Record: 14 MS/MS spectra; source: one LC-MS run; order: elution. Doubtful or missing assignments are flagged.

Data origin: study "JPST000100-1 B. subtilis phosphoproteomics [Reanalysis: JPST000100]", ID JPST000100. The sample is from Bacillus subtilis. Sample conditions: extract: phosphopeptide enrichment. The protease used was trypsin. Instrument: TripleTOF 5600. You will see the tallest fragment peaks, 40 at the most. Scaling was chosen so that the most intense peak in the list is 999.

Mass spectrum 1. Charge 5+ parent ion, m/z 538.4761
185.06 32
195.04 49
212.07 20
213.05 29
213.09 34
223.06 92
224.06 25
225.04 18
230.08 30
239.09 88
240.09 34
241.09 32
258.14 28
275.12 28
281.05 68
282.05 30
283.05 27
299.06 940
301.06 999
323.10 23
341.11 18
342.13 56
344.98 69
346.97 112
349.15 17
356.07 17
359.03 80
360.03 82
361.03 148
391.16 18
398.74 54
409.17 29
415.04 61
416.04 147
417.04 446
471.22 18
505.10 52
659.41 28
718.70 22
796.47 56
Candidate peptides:
1) DNQLLKPDEPGHHHHHHGTLLQK: uncertain, 60%
2) anything else: uncertain, 40%
Ions assigned: {"212.07": "b_2-H2O", "213.05": "b_2-NH3", "230.08": "b_2", "258.14": "y_2-NH3", "341.11": "b_3-NH3", "398.74": "y_7 2+", "471.22": "b_4", "659.41": "y_6", "796.47": "y_7"}

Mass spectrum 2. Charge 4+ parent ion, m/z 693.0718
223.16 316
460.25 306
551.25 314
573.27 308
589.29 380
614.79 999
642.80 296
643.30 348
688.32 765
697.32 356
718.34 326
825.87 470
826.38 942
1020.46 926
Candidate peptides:
1) HLAQHNSHGYTFAADVSSQEETSPR: probable, 90%
Ions assigned: {"223.16": "a_2", "460.25": "y_4", "573.27": "b_10 2+", "589.29": "y_5", "614.79": "b_11-H2O 2+", "688.32": "b_12-H2O 2+", "697.32": "b_12 2+", "718.34": "y_6", "825.87": "b_15 2+", "1020.46": "y_9"}

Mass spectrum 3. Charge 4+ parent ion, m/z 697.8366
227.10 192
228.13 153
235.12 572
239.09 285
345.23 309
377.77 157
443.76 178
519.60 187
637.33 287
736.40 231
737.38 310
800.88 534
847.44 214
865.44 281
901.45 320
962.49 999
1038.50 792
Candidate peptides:
1) LNVYRGS(ph)EHPHEAQKPEVYELRG: probable, 90%
Ions assigned: {"227.10": "int(PE)", "228.13": "b_2", "235.12": "int(HP)", "345.23": "y_3", "637.33": "y_5", "736.40": "y_6", "800.88": "b_14-H3PO4 2+", "865.44": "y_7", "901.45": "b_8-H3PO4", "962.49": "y_8", "1038.50": "b_9-H3PO4"}

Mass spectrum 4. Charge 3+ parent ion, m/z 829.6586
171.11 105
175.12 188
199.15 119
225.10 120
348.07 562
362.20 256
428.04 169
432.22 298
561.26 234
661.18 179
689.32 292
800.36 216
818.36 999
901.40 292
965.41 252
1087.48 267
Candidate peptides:
1) IGETHEGAS(ph)QMDWM(ox)EQEQER: uncertain, 45%
2) IGET(ph)HEGASQMDWM(ox)EQEQER: outside chance, 30%
3) IGET(ph)HEGASQM(ox)DWMEQEQER: outside chance, 15%
The peaks do not settle the modification site.
Ions assigned, assuming the first: {"171.11": "b_2", "175.12": "y_1", "432.22": "y_3", "561.26": "y_4", "689.32": "y_5", "800.36": "y_6-H2O", "818.36": "y_6", "901.40": "y_7-CH4SO", "965.41": "y_7", "1087.48": "y_8-CH4SO"}

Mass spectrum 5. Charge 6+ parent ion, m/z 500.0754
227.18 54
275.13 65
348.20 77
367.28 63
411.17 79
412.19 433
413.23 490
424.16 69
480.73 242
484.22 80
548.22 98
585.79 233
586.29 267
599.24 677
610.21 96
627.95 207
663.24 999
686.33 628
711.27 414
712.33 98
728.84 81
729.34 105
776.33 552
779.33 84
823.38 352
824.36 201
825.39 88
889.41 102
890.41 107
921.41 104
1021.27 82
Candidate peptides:
1) M(ox)REDDLLIITADHGNDPIHHGTDHTR: probable, 90%
Ions assigned: {"227.18": "int(LL)", "275.13": "int(HH)", "348.20": "int(PIH)", "411.17": "int(HGTD)", "412.19": "y_7 2+", "413.23": "y_3", "424.16": "int(DHGN)", "480.73": "y_8 2+", "548.22": "b_4", "585.79": "y_10 2+", "586.29": "y_10 2+ M+1", "599.24": "b_5-CH4SO", "663.24": "b_5", "686.33": "y_6", "712.33": "b_6-CH4SO", "728.84": "y_13 2+", "729.34": "y_13 2+ M+1", "776.33": "b_6", "823.38": "y_7", "889.41": "b_7", "890.41": "y_16 2+"}

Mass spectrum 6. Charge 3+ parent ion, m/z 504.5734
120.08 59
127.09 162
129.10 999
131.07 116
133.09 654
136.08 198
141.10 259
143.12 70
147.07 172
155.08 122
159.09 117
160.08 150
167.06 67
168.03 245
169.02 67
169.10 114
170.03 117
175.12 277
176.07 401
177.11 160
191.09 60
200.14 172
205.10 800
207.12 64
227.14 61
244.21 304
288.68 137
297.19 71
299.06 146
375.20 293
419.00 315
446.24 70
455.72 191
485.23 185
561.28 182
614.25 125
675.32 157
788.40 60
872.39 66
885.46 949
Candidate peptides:
1) S(ph)YPAKPINWAER: uncertain, 55%
2) SY(ph)PAKPINWAER: uncertain, 40%
The peaks do not settle the modification site.
Ions assigned, assuming the first: {"136.08": "immonium Y", "159.09": "immonium W", "175.12": "y_1", "297.19": "int(PAK)", "375.20": "y_3", "561.28": "y_4", "675.32": "y_5", "788.40": "y_6", "885.46": "y_7"}

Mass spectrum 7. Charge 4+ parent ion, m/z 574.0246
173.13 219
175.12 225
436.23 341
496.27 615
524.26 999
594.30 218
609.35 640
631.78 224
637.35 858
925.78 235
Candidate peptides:
1) RYGFIYVDRDNEGNGTFNR: probable, 90%
Ions assigned: {"175.12": "y_1", "436.23": "y_3", "496.27": "a_4", "524.26": "b_4", "594.30": "y_5", "631.78": "y_11-NH3 2+", "637.35": "b_5"}

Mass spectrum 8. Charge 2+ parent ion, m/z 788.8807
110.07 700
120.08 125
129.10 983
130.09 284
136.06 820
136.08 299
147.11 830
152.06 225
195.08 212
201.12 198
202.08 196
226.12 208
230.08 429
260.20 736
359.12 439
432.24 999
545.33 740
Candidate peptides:
1) NDEM(ox)EGQIVIGDLK: probable, 90%
Ions assigned: {"129.10": "y_1-H2O", "130.09": "y_1-NH3", "147.11": "y_1", "202.08": "a_2", "230.08": "b_2", "260.20": "y_2", "359.12": "b_3", "432.24": "y_4", "545.33": "y_5"}

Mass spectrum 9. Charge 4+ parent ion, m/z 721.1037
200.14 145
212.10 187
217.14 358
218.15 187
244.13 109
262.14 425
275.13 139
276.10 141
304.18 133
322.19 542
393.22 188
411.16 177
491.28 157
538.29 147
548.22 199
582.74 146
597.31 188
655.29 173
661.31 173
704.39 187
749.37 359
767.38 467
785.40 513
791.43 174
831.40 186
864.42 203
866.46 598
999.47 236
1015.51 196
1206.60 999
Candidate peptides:
1) AIHAGFTSVMIDASHHPFEENVATTAK: probable, 90%
Ions assigned: {"200.14": "y_2-H2O", "218.15": "y_2", "275.13": "int(HH)", "304.18": "b_3-H2O", "322.19": "b_3", "393.22": "b_4", "411.16": "int(DASH)", "491.28": "y_5", "597.31": "b_6", "704.39": "y_7", "767.38": "b_8-H2O", "785.40": "b_8", "866.46": "b_9-H2O", "999.47": "y_18 2+", "1015.51": "b_10", "1206.60": "y_11"}

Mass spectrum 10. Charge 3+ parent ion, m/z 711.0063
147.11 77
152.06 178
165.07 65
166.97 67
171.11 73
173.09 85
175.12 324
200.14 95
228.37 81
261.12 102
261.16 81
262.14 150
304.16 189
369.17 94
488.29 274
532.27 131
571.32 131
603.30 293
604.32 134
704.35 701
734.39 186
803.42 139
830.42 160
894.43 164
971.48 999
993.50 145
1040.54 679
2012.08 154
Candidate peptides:
1) KPYVM(ox)VC(cam)VPS(ph)GITAVEER: secure, 99%
Ions assigned: {"171.11": "int(GI)", "173.09": "int(TA)", "175.12": "y_1", "261.12": "int(PY)", "304.16": "y_2", "488.29": "b_4", "532.27": "y_4", "571.32": "b_5-CH4SO", "603.30": "y_5", "704.35": "y_6", "734.39": "b_6", "830.42": "b_7-CH4SO", "894.43": "b_7", "993.50": "b_8", "1040.54": "y_10-H3PO4"}

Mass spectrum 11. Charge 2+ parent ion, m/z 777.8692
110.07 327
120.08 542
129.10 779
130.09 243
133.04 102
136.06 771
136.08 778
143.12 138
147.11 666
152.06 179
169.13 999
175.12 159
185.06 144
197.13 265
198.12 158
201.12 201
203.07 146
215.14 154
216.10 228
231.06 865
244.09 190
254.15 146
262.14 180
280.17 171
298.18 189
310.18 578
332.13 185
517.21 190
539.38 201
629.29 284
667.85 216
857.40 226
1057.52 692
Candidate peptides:
1) DDAPVTVVEFGDYK: probable, 90%
Ions assigned: {"120.08": "immonium F", "129.10": "y_1-H2O", "130.09": "y_1-NH3", "136.08": "immonium Y", "147.11": "y_1", "169.13": "int(PV-CO)", "197.13": "int(PV)", "201.12": "int(VT)", "203.07": "a_2", "231.06": "b_2", "280.17": "int(PVT-H2O)", "298.18": "int(PVT)", "310.18": "y_2", "629.29": "y_5", "857.40": "y_7", "1057.52": "y_9"}

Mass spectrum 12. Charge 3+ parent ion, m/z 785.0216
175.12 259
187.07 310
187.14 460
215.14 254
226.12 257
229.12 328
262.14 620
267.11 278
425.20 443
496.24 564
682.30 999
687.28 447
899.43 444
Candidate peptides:
1) EHGSFEVIGETLDDAAGEAYDK: probable, 90%
Ions assigned: {"187.07": "int(GE)", "187.14": "int(TL-CO)", "215.14": "int(TL)", "229.12": "int(EV)", "262.14": "y_2", "267.11": "b_2", "425.20": "y_3", "496.24": "y_4", "682.30": "y_6", "687.28": "b_6", "899.43": "b_8"}

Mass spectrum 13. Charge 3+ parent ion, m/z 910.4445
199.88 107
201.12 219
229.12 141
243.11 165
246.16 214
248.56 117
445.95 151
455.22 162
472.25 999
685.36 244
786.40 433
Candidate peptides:
1) VTVEYYGAQTPLNQLS(ph)SINVPEAR: outside chance, 20%
2) VTVEYYGAQTPLNQLSS(ph)INVPEAR: outside chance, 15%
3) VTVEYYGAQT(ph)PLNQLSSINVPEAR: outside chance, 10%
4) VTVEY(ph)YGAQTPLNQLSSINVPEAR: outside chance, 10%
5) anything else: uncertain, 45%
The peaks do not settle the modification site.
Ions assigned, assuming the first: {"201.12": "b_2", "229.12": "int(VE)", "243.11": "int(NQ)", "246.16": "y_2", "455.22": "y_4-NH3", "472.25": "y_4", "685.36": "y_6"}

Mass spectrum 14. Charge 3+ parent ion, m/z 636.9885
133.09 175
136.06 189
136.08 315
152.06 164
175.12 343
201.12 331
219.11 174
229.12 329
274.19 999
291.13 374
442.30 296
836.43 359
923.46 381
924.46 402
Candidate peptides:
1) IDETIETAISGYVQDVR: probable, 90%
Ions assigned: {"136.08": "immonium Y", "175.12": "y_1", "201.12": "a_2", "229.12": "b_2", "274.19": "y_2", "836.43": "y_7", "923.46": "y_8", "924.46": "y_8 M+1"}